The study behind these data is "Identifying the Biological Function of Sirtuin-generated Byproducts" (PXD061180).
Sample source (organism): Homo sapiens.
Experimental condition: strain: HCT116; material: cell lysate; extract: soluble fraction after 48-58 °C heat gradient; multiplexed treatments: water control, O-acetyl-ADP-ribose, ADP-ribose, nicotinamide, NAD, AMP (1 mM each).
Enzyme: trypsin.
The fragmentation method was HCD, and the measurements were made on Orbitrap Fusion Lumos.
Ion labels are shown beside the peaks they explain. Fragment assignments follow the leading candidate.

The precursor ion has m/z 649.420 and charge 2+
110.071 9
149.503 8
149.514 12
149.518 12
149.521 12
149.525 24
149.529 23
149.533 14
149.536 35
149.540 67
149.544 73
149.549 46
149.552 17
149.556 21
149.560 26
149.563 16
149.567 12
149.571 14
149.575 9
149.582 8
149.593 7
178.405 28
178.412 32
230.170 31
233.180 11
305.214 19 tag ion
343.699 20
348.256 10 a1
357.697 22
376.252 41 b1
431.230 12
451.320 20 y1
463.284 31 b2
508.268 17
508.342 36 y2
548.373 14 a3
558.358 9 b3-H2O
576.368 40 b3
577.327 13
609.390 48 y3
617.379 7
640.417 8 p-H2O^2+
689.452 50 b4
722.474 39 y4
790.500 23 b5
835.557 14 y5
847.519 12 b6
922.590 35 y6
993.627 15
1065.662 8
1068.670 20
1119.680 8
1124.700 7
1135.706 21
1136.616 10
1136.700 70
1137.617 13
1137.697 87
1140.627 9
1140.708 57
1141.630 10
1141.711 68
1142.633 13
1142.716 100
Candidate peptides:
* [TMTpro]-ASILTGK[TMTpro] - confident
Mods: a TMTpro tag on the N-terminus and a TMTpro tag on K7
Formula: C46[13C]14H106N10[15N]4O16
Calculated mass: 1296.8262 Da
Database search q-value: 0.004
Protein match: N-acetylglucosamine-6-sulfatase (GNS, P15586)
Protein positions: 96-102
Observed mass: 1296.825 Da
Stretches of unproven order: none